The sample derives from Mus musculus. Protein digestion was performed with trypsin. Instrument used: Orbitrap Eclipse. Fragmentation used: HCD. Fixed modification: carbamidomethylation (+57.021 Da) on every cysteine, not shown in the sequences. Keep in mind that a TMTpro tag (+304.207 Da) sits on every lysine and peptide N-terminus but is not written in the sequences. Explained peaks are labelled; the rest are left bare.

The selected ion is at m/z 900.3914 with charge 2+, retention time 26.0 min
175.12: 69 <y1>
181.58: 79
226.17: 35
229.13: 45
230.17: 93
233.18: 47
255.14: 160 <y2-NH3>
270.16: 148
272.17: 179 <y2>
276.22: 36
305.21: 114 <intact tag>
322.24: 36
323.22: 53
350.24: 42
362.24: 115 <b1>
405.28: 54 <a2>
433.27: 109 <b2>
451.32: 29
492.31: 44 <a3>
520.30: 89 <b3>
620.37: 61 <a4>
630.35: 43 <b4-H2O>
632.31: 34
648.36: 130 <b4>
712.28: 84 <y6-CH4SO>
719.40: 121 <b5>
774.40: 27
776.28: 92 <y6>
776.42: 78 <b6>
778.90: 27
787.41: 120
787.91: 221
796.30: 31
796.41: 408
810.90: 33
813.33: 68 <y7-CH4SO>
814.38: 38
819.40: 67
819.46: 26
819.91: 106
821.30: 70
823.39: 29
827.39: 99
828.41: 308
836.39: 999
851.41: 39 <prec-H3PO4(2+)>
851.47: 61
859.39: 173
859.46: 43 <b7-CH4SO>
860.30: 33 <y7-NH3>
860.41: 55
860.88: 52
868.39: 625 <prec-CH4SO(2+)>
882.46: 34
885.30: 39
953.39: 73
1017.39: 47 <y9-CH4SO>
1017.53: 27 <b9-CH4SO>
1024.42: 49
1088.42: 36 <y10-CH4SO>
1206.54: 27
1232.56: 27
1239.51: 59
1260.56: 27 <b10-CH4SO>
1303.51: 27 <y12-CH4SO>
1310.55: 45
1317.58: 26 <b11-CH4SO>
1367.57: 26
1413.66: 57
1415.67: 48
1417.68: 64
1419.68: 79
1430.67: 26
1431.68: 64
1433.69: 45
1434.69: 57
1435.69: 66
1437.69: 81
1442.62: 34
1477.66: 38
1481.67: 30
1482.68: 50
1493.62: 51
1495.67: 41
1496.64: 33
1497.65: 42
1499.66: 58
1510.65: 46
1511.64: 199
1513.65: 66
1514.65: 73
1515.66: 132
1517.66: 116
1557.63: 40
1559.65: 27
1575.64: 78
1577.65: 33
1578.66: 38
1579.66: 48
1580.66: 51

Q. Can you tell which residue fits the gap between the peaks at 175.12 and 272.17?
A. A residue mass of 97.05, that of proline (P), matches the observed gap of 97.05.

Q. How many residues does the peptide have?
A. 14 residues long.

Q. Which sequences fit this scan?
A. GASQAGM(+15.99)TGY(+79.97)GM(+15.99)PR, fairly confident, 95%; GASQAGM(+15.99)T(+79.97)GYGM(+15.99)PR, doubtful, 5%